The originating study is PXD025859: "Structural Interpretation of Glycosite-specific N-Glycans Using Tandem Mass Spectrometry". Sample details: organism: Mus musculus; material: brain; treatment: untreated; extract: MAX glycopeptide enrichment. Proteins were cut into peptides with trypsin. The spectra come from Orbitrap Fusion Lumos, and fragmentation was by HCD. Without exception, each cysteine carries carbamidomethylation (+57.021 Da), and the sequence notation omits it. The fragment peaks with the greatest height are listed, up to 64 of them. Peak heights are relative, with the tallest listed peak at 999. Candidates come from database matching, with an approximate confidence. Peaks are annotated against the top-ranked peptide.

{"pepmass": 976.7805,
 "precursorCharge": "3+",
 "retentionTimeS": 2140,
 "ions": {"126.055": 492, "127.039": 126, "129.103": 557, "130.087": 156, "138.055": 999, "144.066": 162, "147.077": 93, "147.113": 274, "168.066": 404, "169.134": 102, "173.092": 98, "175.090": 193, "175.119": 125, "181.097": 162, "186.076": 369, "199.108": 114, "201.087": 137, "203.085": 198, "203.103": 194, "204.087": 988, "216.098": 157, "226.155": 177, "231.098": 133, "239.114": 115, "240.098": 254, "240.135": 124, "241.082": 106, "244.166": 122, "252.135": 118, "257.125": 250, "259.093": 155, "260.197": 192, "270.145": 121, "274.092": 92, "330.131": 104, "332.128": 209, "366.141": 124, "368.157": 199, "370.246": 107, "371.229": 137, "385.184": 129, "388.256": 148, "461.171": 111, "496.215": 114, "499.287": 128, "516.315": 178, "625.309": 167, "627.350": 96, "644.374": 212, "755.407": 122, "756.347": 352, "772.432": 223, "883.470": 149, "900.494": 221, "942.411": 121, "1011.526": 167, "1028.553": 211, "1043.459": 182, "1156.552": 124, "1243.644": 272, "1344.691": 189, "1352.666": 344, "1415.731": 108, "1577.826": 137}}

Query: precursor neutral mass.
Applying (m/z − 1.00728) × 3 yields 2927.320 Da.

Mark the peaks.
{"129.103": "y1-H2O", "147.113": "y1", "1243.644": "y10", "772.432": "y6", "900.494": "y7", "644.374": "y5", "1028.553": "y8", "332.128": "b3", "203.085": "b2", "175.090": "a2", "260.197": "y2", "1344.691": "y11", "516.315": "y4", "1011.526": "y8-NH3", "130.087": "y1-NH3", "883.470": "y7-NH3", "388.256": "y3", "371.229": "y3-NH3", "385.184": "QQQ internal", "499.287": "y4-NH3", "755.407": "y6-NH3", "270.145": "PTA internal", "252.135": "PTA-H2O internal", "461.171": "b4", "1415.731": "y12", "370.246": "y3-H2O", "330.131": "AEE internal", "627.350": "y5-NH3"}

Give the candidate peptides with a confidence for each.
MAEESSSSSSSSSPTAATSQQQQQQQLK (confidence 0.99)

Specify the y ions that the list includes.
y1, y2, y3, y4, y5, y6, y7, y8, y10, y11 and y12.

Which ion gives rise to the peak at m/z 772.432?
Ion y6 is the peak at m/z 772.432: the last 6 residues (QQQQLK), charge 1+.